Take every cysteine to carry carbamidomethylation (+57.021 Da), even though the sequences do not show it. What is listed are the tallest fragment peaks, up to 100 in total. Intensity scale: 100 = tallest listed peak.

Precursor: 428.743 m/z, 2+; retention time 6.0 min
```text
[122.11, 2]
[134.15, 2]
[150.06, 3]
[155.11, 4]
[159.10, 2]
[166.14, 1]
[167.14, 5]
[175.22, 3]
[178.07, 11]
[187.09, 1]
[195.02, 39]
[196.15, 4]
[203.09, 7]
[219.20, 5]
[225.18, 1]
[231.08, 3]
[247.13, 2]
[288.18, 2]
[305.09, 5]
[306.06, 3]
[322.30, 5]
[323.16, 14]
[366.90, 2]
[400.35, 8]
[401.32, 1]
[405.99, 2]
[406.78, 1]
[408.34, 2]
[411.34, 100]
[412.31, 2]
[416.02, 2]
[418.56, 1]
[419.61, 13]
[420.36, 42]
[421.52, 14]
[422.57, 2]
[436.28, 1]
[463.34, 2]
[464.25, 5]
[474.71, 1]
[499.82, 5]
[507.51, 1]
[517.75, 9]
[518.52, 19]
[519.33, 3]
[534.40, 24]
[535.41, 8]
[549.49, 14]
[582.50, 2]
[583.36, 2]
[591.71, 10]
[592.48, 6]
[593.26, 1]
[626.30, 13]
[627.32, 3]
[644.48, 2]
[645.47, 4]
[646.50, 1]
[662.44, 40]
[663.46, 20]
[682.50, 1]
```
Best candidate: GHQIVFR
Estimated confidence: 99%
Next best: none close
Modified residues: none
Calculated mass: 855.4715 Da
From protein: Ribosomal protein L22p/L17e (Tb07.13M20.680, Q57Y86)
Residues: 171-177
Species: Trypanosoma brucei
Measured neutral mass: 855.471 Da
Order not shown by the fragments: I4-V5
Explained peaks: 175.22 y1 | 322.30 y2 | 534.40 y4 | 662.44 y5 | 400.35 y6^2 | 195.02 b2 | 323.16 b3 | 645.47 y5-NH3 | 167.14 a2 | 419.61 p-H2O^2 | 646.50 y5-NH3 isotope | 663.46 y5 isotope

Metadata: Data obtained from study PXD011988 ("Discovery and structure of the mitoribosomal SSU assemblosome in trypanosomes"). Species of origin: Trypanosoma brucei brucei TREU927. Sample details: strain: TREU927; material: affinity-purified mitoribosomal small subunit assembly intermediate. Protease used: trypsin. Data were collected on LTQ Orbitrap Elite. Fragment masses are of low resolution, good to about 0.5 m/z.